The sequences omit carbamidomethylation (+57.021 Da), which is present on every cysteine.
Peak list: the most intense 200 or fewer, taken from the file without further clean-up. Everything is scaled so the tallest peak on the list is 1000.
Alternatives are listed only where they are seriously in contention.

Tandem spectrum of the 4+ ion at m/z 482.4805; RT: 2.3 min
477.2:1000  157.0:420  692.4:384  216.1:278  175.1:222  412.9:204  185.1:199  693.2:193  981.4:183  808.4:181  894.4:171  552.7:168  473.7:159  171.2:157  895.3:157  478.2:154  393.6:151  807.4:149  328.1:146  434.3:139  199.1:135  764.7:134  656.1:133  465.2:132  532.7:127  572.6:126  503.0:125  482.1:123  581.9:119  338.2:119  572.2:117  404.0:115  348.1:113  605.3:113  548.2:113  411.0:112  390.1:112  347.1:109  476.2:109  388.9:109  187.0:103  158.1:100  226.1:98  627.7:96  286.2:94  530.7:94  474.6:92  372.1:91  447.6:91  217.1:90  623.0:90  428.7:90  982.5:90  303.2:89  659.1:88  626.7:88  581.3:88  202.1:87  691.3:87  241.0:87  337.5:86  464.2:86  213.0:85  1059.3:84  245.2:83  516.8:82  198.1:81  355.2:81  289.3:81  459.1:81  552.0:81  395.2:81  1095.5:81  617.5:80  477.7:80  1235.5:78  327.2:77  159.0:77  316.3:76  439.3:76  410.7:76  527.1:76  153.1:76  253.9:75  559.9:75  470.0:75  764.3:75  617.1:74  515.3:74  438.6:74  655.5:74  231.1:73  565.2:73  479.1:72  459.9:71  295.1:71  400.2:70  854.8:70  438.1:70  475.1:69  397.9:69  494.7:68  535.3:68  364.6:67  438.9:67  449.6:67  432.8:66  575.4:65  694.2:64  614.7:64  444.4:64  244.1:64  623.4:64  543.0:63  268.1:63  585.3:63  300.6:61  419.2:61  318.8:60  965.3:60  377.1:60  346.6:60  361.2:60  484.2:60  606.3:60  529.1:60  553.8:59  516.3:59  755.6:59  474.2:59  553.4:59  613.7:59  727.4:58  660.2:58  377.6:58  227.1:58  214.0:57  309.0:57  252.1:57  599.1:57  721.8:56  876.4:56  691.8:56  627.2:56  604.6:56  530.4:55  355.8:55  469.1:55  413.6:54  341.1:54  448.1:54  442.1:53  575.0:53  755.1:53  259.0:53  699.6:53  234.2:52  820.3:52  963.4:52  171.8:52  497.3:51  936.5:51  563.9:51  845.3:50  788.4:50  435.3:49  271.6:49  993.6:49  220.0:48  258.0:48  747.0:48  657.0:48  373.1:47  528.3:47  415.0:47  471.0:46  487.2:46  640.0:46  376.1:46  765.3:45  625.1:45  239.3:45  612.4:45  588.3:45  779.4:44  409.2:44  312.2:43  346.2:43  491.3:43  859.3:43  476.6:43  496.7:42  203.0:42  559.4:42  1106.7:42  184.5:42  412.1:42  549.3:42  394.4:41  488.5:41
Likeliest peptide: LASKEESSNSSDSKSQSR
Match confidence: 99%
Modifications: none
Share of listed intensity explained: 22%
Cleavages seen: 11 of 17
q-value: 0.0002
Protein match: Ribosome quality control complex subunit NEMF (NEMF, O60524)
Location: 796-813
Precursor neutral mass: 1925.893 Da
Order not shown by the fragments: L1-A2, S3-K4, E5-S8, Q16-S17
Matched peaks:
157.0	a2 or y1-H2O
175.1	y1
185.1	b2
303.2	y5++
390.1	y3
400.2	b4
473.7	b9++
477.2	y4
548.2	y10++
605.3	y5
606.3	y5 M+1
692.4	y6
693.2	y6 M+1
807.4	y7
894.4	y8
981.4	y9
982.5	y9 M+1
1095.5	y10
1235.5	b12

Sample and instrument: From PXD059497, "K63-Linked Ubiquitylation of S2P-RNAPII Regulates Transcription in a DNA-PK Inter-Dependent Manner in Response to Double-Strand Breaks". Sample: Homo sapiens. Recorded for this sample: strain: U2OS; material: cell lysate immunoprecipitate; treatment: untreated control; antibody: control IgG; extract: immunoprecipitation, on-bead digestion. The peptides come from proteins digested with trypsin. Fragmentation was carried out by HCD, with Orbitrap Fusion Lumos as the instrument. The fragment scans are low resolution (about ±0.5 m/z).